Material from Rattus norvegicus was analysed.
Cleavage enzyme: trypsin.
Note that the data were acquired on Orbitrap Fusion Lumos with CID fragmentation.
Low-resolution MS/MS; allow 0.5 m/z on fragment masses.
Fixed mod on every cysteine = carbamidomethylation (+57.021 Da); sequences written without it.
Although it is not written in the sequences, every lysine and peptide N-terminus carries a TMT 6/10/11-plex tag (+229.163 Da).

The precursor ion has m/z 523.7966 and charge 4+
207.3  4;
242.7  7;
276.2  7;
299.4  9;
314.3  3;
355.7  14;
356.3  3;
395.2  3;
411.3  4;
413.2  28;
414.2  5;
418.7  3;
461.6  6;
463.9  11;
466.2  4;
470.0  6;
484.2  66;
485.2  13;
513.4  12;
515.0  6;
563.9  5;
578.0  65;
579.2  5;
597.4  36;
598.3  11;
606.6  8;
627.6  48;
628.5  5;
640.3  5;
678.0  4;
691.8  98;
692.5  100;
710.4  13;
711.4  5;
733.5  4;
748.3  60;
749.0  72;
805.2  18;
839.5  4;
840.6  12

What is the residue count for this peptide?
The peptide is 16 residues long.

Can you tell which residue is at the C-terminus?
Arginine [R].

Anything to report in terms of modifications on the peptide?
No, none to report.

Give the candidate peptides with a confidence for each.
  QLRPSDVEVELLAHTR, almost certain

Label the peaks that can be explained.
y_3^2+ = 207.3, y_4^2+ = 242.7, y_2 = 276.2, y_5^2+ = 299.4, b_3^2+ = 314.3, y_6^2+ = 355.7, y_3-18 = 395.2, y_3 = 413.2, y_3 13C = 414.2, b_6^2+ = 463.9, y_4-18 = 466.2, y_8^2+ = 470.0, y_4 = 484.2, y_4 13C = 485.2, b_7^2+ = 513.4, b_8^2+ = 578.0, y_5 = 597.4, y_5 13C = 598.3, b_14^3+ = 606.6, b_9^2+ = 627.6, b_10^2+ = 691.8, y_6 = 710.4, y_6 13C = 711.4, y_13^2+ = 733.5, b_11^2+ = 748.3, b_12^2+ = 805.2, y_7 = 839.5, b_13^2+ = 840.6

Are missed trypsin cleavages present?
No missed cleavages.

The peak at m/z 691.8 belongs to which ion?
The annotation at m/z 691.8 is b_10^2+, which stands for the first 10 residues (QLRPSDVEVE), charge 2+.